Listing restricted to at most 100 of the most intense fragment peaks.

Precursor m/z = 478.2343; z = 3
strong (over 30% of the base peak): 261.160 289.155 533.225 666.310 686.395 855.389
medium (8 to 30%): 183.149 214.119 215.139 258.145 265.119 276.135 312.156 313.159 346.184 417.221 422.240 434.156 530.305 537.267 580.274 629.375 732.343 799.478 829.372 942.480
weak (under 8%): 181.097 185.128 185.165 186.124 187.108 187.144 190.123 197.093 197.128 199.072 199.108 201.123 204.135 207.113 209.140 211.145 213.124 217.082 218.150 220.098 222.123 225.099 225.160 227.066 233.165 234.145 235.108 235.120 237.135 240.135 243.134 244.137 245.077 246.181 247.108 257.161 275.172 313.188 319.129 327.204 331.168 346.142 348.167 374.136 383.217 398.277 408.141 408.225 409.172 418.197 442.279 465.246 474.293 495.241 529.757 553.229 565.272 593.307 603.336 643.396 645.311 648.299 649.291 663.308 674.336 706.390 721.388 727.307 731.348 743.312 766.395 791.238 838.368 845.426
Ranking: {"HVEVQLM[+15.9949]GDGFGK": 0.90}
Elemental formula: C62H97N17O20S
Calculated monoisotopic mass: 1431.6816 Da
Mass error: -0.4 ppm
Bonds covered: 7 of 12
Protein: Urea amidolyase (DUR1,2, P32528)
Position in protein: 838-850
Measured neutral mass: 1431.681 Da
Assigned peaks:
y2-H2O	186.124
y2-NH3	187.108
y2	204.135
a2	209.140
b2	237.135
b3-H2O	348.167
y4	408.225
b4	465.246
y6	580.274
b5	593.307
y7-CH4SO	663.308
b6	706.390
y7	727.307

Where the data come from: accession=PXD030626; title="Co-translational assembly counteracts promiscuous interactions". The specimen is from Saccharomyces cerevisiae. Conditions of this sample: material: affinity pull-down eluate. Digest: trypsin. What were the spectra measured on? Orbitrap Fusion Lumos. Fragment m/z values are singly charged equivalents where a charge could be assigned, and as recorded otherwise.